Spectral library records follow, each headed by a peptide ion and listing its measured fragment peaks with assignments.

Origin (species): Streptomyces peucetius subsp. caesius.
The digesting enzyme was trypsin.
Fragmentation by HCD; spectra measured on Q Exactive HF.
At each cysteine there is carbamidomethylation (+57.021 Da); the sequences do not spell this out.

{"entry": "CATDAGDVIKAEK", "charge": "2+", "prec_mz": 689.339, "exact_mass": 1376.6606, "masses": [110.07, 113.07, 120.08, 129.10, 130.09, 133.04, 141.07, 147.11, 159.06, 161.04, 173.09, 175.12, 187.05, 195.09, 204.08, 215.05, 223.16, 225.72, 232.08, 240.13, 242.19, 251.15, 258.15, 270.11, 272.13, 276.16, 288.12, 301.51, 308.12, 315.11, 329.18, 332.21, 333.12, 343.16, 347.19, 350.22, 351.22, 430.14, 448.15, 457.28, 458.19, 465.77, 475.29, 523.22, 559.24, 573.37, 575.31, 588.37, 672.37, 673.33, 680.33, 687.44, 802.46, 859.49, 871.46, 930.52, 931.54, 1026.50, 1027.50, 1045.56, 1126.56, 1146.60, 1182.51, 1239.53], "heights": [0.45, 0.18, 0.09, 0.36, 0.11, 0.28, 0.27, 0.18, 0.09, 0.08, 0.07, 0.40, 0.20, 0.17, 1.00, 0.06, 0.07, 0.07, 0.61, 0.06, 0.07, 0.22, 0.12, 0.07, 0.09, 0.08, 0.11, 0.06, 0.06, 0.09, 0.07, 0.10, 0.28, 0.07, 0.28, 0.06, 0.06, 0.06, 0.12, 0.06, 0.05, 0.07, 0.28, 0.07, 0.08, 0.09, 0.17, 0.16, 0.09, 0.06, 0.11, 0.18, 0.07, 0.39, 0.06, 0.22, 0.11, 0.09, 0.09, 0.24, 0.09, 0.36, 0.06, 0.10], "ann": ["", "", "", "y1-H2O", "y1-NH3", "a1", "", "y1", "", "", "internal AT", "", "", "", "a2", "", "", "", "b2", "", "internal IK", "", "y2-H2O", "internal ATD-H2O", "internal GDV", "y2", "internal ATD", "", "", "b3-H2O", "y3-H2O", "", "b3", "internal AGDV", "y3", "", "", "b4-H2O", "b4", "y4-H2O", "", "y9 2+", "y4", "", "", "", "", "y5", "", "", "precursor-H2O 2+", "y6", "", "y8", "", "", "", "", "", "y10", "", "y11", "", ""]}
How sure: 99%

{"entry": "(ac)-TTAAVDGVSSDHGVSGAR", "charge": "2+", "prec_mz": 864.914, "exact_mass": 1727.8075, "masses": [129.10, 136.08, 147.11, 173.09, 175.12, 209.09, 217.08, 224.93, 227.10, 244.13, 244.17, 245.11, 249.16, 253.09, 270.14, 272.12, 277.16, 280.13, 288.12, 288.16, 298.14, 301.52, 303.18, 316.11, 316.15, 341.15, 343.16, 351.17, 369.18, 387.19, 390.21, 486.26, 486.73, 487.24, 546.30, 564.77, 583.26, 622.28, 658.30, 671.82, 683.36, 707.35, 798.39, 810.42, 850.38, 855.93, 885.42, 921.43, 954.44, 972.45, 1071.51, 1093.55, 1111.52, 1128.54, 1164.58, 1165.55, 1208.54, 1225.55, 1226.55, 1243.57, 1342.64, 1344.62, 1413.68, 1484.69], "heights": [0.10, 0.14, 0.03, 0.04, 0.12, 0.19, 0.04, 0.07, 0.34, 0.07, 0.23, 0.09, 0.13, 0.04, 0.04, 0.04, 0.05, 0.04, 0.07, 0.07, 0.43, 0.04, 0.05, 0.04, 1.00, 0.05, 0.03, 0.05, 0.05, 0.81, 0.12, 0.15, 0.06, 0.03, 0.13, 0.16, 0.04, 0.08, 0.04, 0.06, 0.49, 0.04, 0.07, 0.05, 0.14, 0.06, 0.11, 0.03, 0.03, 0.42, 0.10, 0.15, 0.03, 0.37, 0.05, 0.04, 0.04, 0.04, 0.05, 0.50, 0.25, 0.03, 0.10, 0.05], "ann": ["", "", "", "internal TA", "y1", "", "", "", "b2-H2O", "internal TAA", "", "b2", "", "internal DH", "", "internal VDG", "", "", "", "a3", "b3-H2O", "", "y3", "", "b3", "", "internal AVDG", "", "b4-H2O", "b4", "y4", "b5", "y10 2+", "", "y6", "y12 2+", "b12-H2O 2+", "y13 2+", "b7", "y14 2+", "y7", "y15 2+", "y8", "", "", "", "y9", "", "y10-H2O", "y10", "y11", "", "y12-NH3", "y12", "", "", "", "y13-H2O", "y13-NH3", "y13", "y14", "", "y15", "y16"]}
How sure: 99%

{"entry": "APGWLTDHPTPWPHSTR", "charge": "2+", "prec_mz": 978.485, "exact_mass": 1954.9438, "masses": [143.12, 157.13, 159.09, 175.12, 185.13, 235.12, 257.16, 259.18, 274.19, 274.22, 286.14, 287.18, 300.16, 301.52, 320.12, 341.16, 357.18, 384.20, 389.22, 391.16, 402.21, 412.20, 433.21, 446.24, 459.23, 476.25, 486.24, 504.25, 547.28, 597.31, 646.35, 727.37, 773.39, 783.41, 807.37, 828.92, 878.42, 880.44, 894.44, 911.47, 947.46, 956.50, 961.46, 969.48, 969.98, 981.48, 1025.51, 1060.53, 1066.45, 1078.54, 1096.56, 1208.57, 1209.53, 1215.60, 1225.59, 1266.60, 1310.60, 1322.62, 1330.65, 1339.63, 1409.70, 1431.68, 1452.71, 1683.73], "heights": [0.04, 0.10, 0.04, 0.24, 0.07, 0.05, 0.07, 0.07, 1.00, 0.06, 0.04, 0.09, 0.04, 0.08, 0.15, 0.04, 0.09, 0.04, 0.04, 0.14, 0.05, 0.04, 0.06, 0.07, 0.05, 0.15, 0.05, 0.11, 0.24, 0.17, 0.15, 0.05, 0.04, 0.18, 0.05, 0.04, 0.05, 0.10, 0.05, 0.10, 0.05, 0.06, 0.06, 0.04, 0.09, 0.05, 0.16, 0.05, 0.05, 0.34, 0.20, 0.05, 0.04, 0.15, 0.11, 0.04, 0.05, 0.06, 0.04, 0.36, 0.05, 0.08, 0.14, 0.04], "ann": ["", "", "imm. W", "y1", "", "", "", "", "", "", "", "", "", "", "", "internal PGW", "", "a4", "", "", "", "b4", "", "", "", "", "", "", "", "y5", "", "", "", "", "", "", "b8", "y7", "y15 2+", "", "", "", "", "precursor-H2O 2+", "precursor-NH3 2+", "y8", "", "y9-H2O", "", "y9", "", "", "", "y10", "", "", "", "", "y11", "", "", "y12", "", ""]}
How sure: 99%

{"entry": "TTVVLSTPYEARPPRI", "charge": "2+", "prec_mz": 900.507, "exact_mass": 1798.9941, "masses": [129.10, 130.09, 136.08, 145.10, 147.11, 159.09, 169.10, 173.09, 175.12, 183.15, 185.09, 185.17, 199.11, 203.10, 204.14, 211.15, 226.12, 227.10, 244.13, 272.17, 284.16, 302.17, 315.17, 401.24, 454.78, 482.31, 503.30, 546.25, 549.81, 645.32, 709.45, 758.40, 759.08, 821.95, 834.96, 843.96, 848.80, 878.50, 878.99, 882.45, 883.47, 888.82, 891.49, 892.47, 894.50, 894.82, 895.15, 895.48, 902.48, 1039.57, 1081.58, 1098.61, 1101.58, 1140.64, 1155.61, 1188.61, 1189.60, 1269.65, 1286.69, 1296.72, 1318.70, 1382.75, 1400.77, 1681.78], "heights": [0.24, 0.07, 0.09, 0.07, 0.07, 0.07, 0.08, 0.11, 0.31, 0.08, 0.11, 0.07, 0.09, 0.12, 0.08, 0.07, 0.12, 0.09, 0.12, 0.12, 0.47, 0.25, 0.09, 0.19, 0.11, 0.32, 0.10, 0.11, 0.09, 0.09, 0.15, 0.08, 0.07, 0.09, 0.09, 1.00, 0.07, 0.26, 0.33, 0.07, 0.11, 0.09, 0.18, 0.13, 0.19, 0.39, 0.27, 0.18, 0.63, 0.13, 0.23, 0.16, 0.15, 0.12, 0.09, 0.12, 0.08, 0.17, 0.11, 0.07, 0.14, 0.09, 0.08, 0.08], "ann": ["", "", "imm. Y", "", "", "", "", "", "", "", "b2-H2O", "", "", "b2", "", "", "", "", "", "", "b3-H2O", "b3", "", "b4", "", "y4", "", "", "y9 2+", "", "y6", "", "", "", "b15 2+", "", "", "", "", "", "", "", "", "", "", "", "", "", "", "", "y9-NH3", "y9", "", "", "", "", "", "y11-NH3", "y11", "", "b12", "y12-NH3", "", ""]}
How sure: 99%